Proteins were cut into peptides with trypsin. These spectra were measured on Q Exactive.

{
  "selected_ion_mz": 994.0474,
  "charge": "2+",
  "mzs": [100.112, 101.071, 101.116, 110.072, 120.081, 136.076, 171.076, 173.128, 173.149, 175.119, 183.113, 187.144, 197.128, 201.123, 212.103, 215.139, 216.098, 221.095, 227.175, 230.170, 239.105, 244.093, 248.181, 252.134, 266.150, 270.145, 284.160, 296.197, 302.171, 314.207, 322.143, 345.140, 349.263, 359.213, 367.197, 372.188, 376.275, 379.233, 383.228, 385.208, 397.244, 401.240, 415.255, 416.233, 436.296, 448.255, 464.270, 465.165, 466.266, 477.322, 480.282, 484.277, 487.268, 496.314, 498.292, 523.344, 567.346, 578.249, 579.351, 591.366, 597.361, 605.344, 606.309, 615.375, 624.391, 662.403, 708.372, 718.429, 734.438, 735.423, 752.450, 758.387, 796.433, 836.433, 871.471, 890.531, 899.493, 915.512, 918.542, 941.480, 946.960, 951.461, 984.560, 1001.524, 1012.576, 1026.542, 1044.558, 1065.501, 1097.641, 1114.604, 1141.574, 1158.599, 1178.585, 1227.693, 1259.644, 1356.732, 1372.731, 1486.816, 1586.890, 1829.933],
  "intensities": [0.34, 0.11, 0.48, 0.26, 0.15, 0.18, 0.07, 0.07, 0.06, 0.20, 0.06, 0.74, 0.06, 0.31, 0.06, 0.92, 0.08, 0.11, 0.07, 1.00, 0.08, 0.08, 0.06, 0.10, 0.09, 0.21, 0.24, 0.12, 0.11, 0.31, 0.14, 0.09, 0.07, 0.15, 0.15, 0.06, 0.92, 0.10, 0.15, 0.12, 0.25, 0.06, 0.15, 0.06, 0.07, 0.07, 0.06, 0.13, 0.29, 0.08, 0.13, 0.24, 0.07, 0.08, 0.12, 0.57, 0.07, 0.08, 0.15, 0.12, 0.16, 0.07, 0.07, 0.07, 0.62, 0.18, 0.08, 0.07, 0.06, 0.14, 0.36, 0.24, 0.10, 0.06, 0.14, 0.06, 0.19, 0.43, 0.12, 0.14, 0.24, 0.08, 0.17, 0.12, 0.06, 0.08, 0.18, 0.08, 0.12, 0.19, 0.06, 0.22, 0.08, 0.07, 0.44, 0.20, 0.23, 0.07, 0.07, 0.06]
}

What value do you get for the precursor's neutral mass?
Neutral mass: 1986.080 Da; formula: (m/z − 1.00728) × 2.

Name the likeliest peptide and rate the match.
1. TIVTSLITNEYQTFK(tmt): near certain

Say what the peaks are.
376.275 is y1, 523.344 is y2, 624.391 is y3, 752.450 is y4, 915.512 is y5, 1044.558 is y6, 1158.599 is y7, 1259.644 is y8, 1372.731 is y9, 215.139 is b2, 314.207 is b3, 415.255 is b4, 615.375 is b6, 734.438 is y4-H2O, 735.423 is y4-NH3, 1026.542 is y6-H2O, 1141.574 is y7-NH3, 197.128 is b2-H2O, 296.197 is b3-H2O, 397.244 is b4-H2O, 484.277 is b5-H2O, 597.361 is b6-H2O, 187.144 is a2, 173.128 is internal VT-CO, 183.113 is internal VT-H2O, 201.123 is internal VT, 216.098 is internal TN, 227.175 is internal LI, 244.093 is internal NE, 284.160 is internal TSL-H2O, 302.171 is internal TSL, 345.140 is internal TNE, 401.240 is internal IVTS, 101.071 is imm(Q), 120.081 is imm(F), 136.076 is imm(Y), 230.170 is whole tag

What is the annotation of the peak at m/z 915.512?
You are looking at y5 at m/z 915.512, which corresponds to the last 5 residues (YQTFK), charge 1+.